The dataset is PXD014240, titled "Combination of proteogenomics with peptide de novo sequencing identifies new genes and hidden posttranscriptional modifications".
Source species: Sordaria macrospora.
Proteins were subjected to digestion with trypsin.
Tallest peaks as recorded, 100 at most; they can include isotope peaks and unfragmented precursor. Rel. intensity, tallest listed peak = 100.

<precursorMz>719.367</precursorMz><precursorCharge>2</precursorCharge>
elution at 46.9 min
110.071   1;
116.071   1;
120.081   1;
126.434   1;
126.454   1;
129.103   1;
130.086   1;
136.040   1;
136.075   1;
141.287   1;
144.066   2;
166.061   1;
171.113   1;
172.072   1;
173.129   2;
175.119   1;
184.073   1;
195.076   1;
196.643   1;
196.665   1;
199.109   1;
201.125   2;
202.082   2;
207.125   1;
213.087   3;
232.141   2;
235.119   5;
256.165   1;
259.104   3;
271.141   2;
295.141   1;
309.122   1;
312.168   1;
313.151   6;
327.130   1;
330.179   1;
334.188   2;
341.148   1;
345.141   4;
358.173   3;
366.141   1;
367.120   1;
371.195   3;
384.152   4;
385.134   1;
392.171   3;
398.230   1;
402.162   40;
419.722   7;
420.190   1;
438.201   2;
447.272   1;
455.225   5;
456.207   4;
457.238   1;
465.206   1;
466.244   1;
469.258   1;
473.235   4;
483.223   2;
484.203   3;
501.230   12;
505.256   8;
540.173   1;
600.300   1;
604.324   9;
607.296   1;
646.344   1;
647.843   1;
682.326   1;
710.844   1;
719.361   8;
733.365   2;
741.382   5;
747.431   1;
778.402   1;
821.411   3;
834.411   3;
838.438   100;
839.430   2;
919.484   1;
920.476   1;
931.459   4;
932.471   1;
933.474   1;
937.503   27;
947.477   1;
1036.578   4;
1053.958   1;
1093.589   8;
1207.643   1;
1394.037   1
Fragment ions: 175.119 y1 +R | 232.141 y2 +G | 392.171 y3 +C[Carbamidomethyl] | 505.256 y4 +L | 604.324 y5 +V | 741.382 y6 +H | 371.195 y6^2 | 838.438 y7 +P | 419.722 y7^2 | 937.503 y8 +V | 469.258 y8^2 | 1036.578 y9 +V | 1093.589 y10 +G | 1207.643 y11 +N | 647.843 y12^2 +S | 144.066 b1 +[Acetyl]-T | 345.141 b3 +SN | 402.162 b4 +G | 501.230 b5 +V | 600.300 b6 +V | 834.411 b8 +PH | 821.411 y7-17 | 920.476 y8-17 | 213.087 b2-18 | 327.130 b3-18 | 384.152 b4-18 | 385.134 b4-17 | 483.223 b5-18 | 484.203 b5-17 | 116.071 a1 | 473.235 a5 | 172.072 NG internal | 184.073 SN-18 internal | 202.082 SN internal | 207.125 PH-28 internal | 235.119 PH internal | 256.165 GVV internal | 259.104 SNG internal | 271.141 NGV internal | 334.188 VPH internal | 358.173 SNGV internal | 447.272 PHVL internal | 110.071 imm. H
Candidate: [Acetyl]-TSNGVVPHVLC[Carbamidomethyl]GR (prob. 99%)
Backbone bonds with an ion: 12 of 12
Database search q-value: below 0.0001
Measured neutral mass: 1436.719 Da
Residues whose order the peaks leave open: none